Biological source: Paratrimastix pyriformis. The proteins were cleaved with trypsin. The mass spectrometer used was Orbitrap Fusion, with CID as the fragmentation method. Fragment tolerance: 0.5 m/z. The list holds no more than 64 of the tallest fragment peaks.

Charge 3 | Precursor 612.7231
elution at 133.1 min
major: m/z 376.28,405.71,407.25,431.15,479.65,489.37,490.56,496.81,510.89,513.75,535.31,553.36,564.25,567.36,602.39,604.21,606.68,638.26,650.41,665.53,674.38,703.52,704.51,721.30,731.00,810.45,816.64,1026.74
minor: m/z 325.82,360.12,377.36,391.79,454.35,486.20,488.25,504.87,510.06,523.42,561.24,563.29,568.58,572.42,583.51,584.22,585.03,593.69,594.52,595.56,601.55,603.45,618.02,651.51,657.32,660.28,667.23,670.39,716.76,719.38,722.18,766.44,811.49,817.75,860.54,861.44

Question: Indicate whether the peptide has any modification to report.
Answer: Yes, the following: a TMT 6/10/11-plex tag on the N-terminus, carbamidomethylation on C5 and a TMT 6/10/11-plex tag on K12.

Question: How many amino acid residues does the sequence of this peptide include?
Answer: Residue count: 12.

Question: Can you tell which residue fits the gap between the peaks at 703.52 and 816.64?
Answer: The residue mass of leucine or isoleucine (L/I) is 113.08, which matches the gap of 113.12.

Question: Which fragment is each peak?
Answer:
- 376.28: y1 +K(tmt)
- 489.37: y2 +L
- 602.39: y3 +L
- 703.52: y4 +T
- 816.64: y5 +L
- 1026.74: y7 +PL
- 513.75: y7++
- 650.41: b4
- 325.82: b4++
- 810.45: b5 +C(cam)
- 405.71: b5++
- 454.35: b6++ +P
- 510.89: b7++ +L
- 567.36: b8++ +L
- 618.02: b9++ +T
- 674.38: b10++ +L
- 731.00: b11++ +L
- 504.87: y7-H2O++
- 665.53: b10-H2O++
- 606.68: precursor-H2O+++
- 377.36: y1 isotope
- 490.56: y2 isotope
- 603.45: y3 isotope
- 651.51: b4 isotope
- 704.51: y4 isotope
- 811.49: b5 isotope
- 817.75: y5 isotope

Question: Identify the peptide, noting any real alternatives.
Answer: (tmt)-ILGHC(cam)PLLTLLK(tmt), probability 0.99

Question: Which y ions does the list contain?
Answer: y1, y2, y3, y4, y5 and y7.

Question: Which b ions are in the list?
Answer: b4, b5, b6, b7, b8, b9, b10 and b11.

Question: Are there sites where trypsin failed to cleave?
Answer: No missed cleavages.

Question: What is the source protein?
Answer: F-box domain-containing protein (PAPYR_10428, A0ABQ8U5X7), residues 243 to 254.